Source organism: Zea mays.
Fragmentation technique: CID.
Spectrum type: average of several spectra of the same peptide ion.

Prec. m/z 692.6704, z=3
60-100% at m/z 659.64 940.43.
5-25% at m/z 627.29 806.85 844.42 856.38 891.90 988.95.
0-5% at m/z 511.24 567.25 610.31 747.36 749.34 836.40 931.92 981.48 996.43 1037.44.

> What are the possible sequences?
VPPAVDQVEC[Carbamidomethyl]HPGWQQTK
How sure: 0.99
Other candidates: none in contention

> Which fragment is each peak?
y6: 747.36
y7: 844.42
y8: 981.48
y12++: 749.34
y13++: 806.85
y14++: 856.38
y15++: 891.90
y16++: 940.43
y16+++: 627.29
y17++: 988.95
y17+++: 659.64
y16-NH3++: 931.92
int(PAVDQ): 511.24
int(PAVDQV): 610.31